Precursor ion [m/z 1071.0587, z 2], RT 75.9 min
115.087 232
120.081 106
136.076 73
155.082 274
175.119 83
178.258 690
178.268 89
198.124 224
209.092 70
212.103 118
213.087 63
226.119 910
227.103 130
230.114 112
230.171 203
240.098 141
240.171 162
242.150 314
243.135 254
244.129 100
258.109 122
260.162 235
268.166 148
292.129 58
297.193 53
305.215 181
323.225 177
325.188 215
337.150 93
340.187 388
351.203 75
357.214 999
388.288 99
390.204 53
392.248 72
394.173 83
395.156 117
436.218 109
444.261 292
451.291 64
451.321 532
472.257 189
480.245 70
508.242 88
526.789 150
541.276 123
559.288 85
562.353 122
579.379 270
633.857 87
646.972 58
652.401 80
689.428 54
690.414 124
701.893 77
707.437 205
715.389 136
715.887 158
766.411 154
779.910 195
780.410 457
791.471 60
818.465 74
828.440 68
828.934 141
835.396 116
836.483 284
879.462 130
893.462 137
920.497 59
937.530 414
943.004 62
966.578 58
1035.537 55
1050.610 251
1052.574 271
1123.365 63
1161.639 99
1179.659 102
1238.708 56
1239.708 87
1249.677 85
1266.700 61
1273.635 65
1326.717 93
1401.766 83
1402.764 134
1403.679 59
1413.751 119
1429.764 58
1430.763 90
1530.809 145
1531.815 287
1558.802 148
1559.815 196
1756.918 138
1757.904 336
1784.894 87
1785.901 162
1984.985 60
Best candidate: [+304.2071]-SFLREDTLYEPEPQI 99%
Theoretical neutral mass: 2140.1013 Da | Bond coverage: 9 of 14 | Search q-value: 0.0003 | Protein: Inositol polyphosphate 5-phosphatase K (Inpp5k, Q8C5L6) | Location: 454-468 | Species: Mus musculus | Observed mass: 2140.103 Da | Stretches of unproven order: F2-L3, R4-D6, T7-L8, Q14-I15
Ion assignments:
mz,ion
260.162,y2
357.214,y3
392.248,b1
652.401,b3
1052.574,b6
1266.700,b8
633.857,b8²⁺
1429.764,b9
715.389,b9²⁺
1558.802,b10
779.910,b10²⁺
828.440,b11²⁺
1784.894,b12
242.150,y2-H2O
243.135,y2-NH3
340.187,y3-NH3
791.471,b4-NH3
1035.537,b6-NH3
1249.677,b8-NH3
1238.708,a8
1401.766,a9
1530.809,a10
1756.918,a12
120.081,Imm-F
136.076,Imm-Y
305.215,cleaved tag
715.887,b9²⁺ M+1
1402.764,a9 M+1
1430.763,b9 M+1
1559.815,b10 M+1
1785.901,b12 M+1

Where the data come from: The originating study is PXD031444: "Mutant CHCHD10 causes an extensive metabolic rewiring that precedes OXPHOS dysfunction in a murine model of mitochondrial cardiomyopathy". Source species: Mus musculus. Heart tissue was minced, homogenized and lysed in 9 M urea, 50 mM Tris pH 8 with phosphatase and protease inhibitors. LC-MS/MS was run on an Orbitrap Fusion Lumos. Proteolysis was carried out with trypsin. How were the spectra acquired? On Orbitrap Fusion Lumos, using HCD.